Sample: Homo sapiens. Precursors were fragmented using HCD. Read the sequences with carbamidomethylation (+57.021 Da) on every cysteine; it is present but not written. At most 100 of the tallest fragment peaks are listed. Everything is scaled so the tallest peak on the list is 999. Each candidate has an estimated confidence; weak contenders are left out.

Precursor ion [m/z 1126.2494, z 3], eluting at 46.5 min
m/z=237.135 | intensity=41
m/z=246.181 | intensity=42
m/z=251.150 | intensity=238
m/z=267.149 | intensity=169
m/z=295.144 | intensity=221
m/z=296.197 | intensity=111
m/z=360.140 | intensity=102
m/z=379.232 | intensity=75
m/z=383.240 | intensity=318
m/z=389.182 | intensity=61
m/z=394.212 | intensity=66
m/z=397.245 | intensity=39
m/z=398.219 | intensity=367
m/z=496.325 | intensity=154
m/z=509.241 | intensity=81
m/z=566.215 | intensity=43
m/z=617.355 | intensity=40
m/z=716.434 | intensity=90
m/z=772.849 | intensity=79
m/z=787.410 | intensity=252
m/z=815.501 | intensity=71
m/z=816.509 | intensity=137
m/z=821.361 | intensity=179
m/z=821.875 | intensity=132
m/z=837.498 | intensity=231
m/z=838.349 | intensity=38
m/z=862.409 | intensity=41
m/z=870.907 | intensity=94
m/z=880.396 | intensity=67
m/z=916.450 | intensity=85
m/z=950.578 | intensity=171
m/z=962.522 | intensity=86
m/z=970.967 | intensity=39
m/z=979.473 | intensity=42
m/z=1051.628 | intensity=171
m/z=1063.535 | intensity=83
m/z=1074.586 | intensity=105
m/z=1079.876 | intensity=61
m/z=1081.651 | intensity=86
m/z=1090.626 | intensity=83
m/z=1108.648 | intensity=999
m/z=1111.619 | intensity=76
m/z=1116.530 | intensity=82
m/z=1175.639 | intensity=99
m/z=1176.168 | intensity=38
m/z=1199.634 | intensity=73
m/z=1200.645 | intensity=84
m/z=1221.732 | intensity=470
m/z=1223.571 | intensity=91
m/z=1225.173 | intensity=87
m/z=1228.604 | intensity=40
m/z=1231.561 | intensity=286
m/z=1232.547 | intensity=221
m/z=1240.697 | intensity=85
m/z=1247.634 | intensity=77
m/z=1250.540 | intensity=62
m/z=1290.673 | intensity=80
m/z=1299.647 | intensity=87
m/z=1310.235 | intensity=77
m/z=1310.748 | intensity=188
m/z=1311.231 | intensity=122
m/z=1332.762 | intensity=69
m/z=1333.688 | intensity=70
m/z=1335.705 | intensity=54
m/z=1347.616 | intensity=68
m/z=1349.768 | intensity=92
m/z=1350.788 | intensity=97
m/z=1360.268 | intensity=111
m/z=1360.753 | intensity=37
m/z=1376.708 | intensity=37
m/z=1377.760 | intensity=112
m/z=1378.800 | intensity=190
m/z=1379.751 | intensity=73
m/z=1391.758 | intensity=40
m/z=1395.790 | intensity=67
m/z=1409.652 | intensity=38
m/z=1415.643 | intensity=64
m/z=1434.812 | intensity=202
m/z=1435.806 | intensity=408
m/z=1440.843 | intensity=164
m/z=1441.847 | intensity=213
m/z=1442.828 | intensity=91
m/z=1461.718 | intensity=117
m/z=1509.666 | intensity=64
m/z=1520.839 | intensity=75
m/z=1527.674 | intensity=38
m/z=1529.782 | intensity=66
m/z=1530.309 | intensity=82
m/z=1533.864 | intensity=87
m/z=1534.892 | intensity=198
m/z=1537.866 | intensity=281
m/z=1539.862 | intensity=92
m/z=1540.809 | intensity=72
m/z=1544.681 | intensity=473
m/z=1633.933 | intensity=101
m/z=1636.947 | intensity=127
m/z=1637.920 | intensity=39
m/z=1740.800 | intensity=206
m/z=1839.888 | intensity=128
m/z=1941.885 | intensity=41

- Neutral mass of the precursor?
  3375.726 Da, found by subtracting 1.00728 from the m/z and multiplying the difference by 3.

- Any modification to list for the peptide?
  No, none.

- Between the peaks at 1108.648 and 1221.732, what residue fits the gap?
  The step is 113.084; leucine or isoleucine (L/I) has residue mass 113.084 and matches it.

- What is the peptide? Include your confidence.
  FFVDGQWVHDPSEPVVTSQLGTINNLIHVK
How sure: almost certain

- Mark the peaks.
  - 237.135: int. VH
- 246.181: y2
- 251.150: int. IH
- 267.149: a2
- 295.144: b2
- 296.197: int. PVV
- 383.240: y3
- 394.212: b3
- 397.245: int. PVVT
- 496.325: y4
- 509.241: b4
- 772.849: b13++
- 821.361: b14++
- 837.498: y7
- 870.907: b15++
- 880.396: b7
- 950.578: y8
- 970.967: b17++
- 979.473: b8
- 1051.628: y9
- 1090.626: y10-H2O
- 1108.648: y10
- 1116.530: b9
- 1199.634: y22++
- 1221.732: y11
- 1231.561: b10
- 1332.762: y12-NH3
- 1333.688: y24-NH3++
- 1349.768: y12
- 1415.643: b12
- 1520.839: y14-NH3
- 1527.674: b13-NH3
- 1537.866: y14
- 1544.681: b13
- 1636.947: y15
- 1740.800: b15
- 1839.888: b16

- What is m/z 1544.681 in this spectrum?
  The peak at m/z 1544.681 comes from b13, that is, the first 13 residues (FFVDGQWVHDPSE), charge 1+.

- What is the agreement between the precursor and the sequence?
  Error +0.4 ppm vs. calculated m/z 1126.2490.

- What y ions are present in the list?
  y2, y3, y4, y7, y8, y9, y10, y11, y12, y14, y15 and y22.

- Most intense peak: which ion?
  The signal at m/z 1108.648 corresponds to y10, namely the last 10 residues (GTINNLIHVK), charge 1+.